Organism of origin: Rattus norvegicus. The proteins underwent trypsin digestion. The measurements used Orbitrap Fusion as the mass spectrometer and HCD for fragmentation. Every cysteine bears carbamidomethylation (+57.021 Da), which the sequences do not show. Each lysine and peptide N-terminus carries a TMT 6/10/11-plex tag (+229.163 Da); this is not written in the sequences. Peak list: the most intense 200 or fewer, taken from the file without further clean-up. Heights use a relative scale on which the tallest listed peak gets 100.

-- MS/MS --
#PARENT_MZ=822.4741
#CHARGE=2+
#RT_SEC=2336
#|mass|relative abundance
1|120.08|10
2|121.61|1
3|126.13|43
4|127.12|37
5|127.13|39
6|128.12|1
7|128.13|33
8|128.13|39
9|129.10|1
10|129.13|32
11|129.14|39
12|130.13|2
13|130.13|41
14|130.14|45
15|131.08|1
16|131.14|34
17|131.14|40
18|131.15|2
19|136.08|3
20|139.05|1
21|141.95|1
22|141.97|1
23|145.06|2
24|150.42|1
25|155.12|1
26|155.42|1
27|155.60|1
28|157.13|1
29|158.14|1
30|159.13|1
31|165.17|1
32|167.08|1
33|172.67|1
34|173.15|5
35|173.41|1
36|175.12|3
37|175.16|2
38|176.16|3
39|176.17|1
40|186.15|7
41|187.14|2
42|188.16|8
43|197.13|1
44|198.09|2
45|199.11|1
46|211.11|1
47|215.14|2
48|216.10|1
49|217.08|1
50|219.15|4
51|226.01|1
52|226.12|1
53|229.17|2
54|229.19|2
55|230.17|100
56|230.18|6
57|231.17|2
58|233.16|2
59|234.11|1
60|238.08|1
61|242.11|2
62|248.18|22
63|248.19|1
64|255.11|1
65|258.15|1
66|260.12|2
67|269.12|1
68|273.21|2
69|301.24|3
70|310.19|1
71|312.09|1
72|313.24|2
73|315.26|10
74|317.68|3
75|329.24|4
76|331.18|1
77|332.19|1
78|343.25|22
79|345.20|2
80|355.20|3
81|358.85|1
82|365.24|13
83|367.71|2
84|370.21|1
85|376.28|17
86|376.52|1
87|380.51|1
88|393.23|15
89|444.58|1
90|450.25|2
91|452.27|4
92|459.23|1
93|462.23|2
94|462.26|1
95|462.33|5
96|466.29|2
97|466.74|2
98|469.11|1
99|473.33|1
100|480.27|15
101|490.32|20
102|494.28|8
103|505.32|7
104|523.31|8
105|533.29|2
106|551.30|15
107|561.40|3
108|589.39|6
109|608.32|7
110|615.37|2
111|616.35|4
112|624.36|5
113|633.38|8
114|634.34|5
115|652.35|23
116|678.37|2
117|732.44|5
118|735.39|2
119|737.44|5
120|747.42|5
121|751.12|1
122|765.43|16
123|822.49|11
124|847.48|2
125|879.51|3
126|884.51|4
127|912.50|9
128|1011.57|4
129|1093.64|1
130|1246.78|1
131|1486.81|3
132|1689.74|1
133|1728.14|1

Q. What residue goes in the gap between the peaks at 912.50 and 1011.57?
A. Observed 99.07, residue mass 99.07, matched to valine (V).

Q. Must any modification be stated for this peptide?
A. No modification to report.

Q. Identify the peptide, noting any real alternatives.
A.
1. YSATLFVQEK (0.99)

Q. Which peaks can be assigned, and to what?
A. 120.08: imm. F, 126.13: tag reporter, 127.12: tag reporter, 127.13: tag reporter, 128.12: tag reporter, 128.13: tag reporter, 128.13: tag reporter, 129.13: tag reporter, 129.14: tag reporter, 130.13: tag reporter, 130.13: tag reporter, 130.14: tag reporter, 131.14: tag reporter, 131.14: tag reporter, 131.15: tag reporter, 136.08: imm. Y, 230.17: tag ion, 231.17: tag ion M+1, 242.11: int SAT-H2O, 260.12: int SAT, 365.24: a1+, 376.28: y1+, 393.23: b1+, 452.27: a2+, 462.26: b2-H2O+, 480.27: b2+, 505.32: y2+, 523.31: a3+, 533.29: b3-H2O+, 551.30: b3+, 615.37: y3-H2O+, 616.35: y3-NH3+, 624.36: a4+, 633.38: y3+, 634.34: b4-H2O+, 652.35: b4+, 732.44: y4+, 737.44: a5+, 747.42: b5-H2O+, 765.43: b5+, 879.51: y5+, 884.51: a6+, 912.50: b6+, 1011.57: b7+, 1093.64: y7+

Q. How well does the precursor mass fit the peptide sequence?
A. From the calculated m/z, 822.4741, an error of 0.0 ppm follows.

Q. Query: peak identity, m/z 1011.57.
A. Identity of m/z 1011.57: b7+ - the first 7 residues (YSATLFV), charge 1+.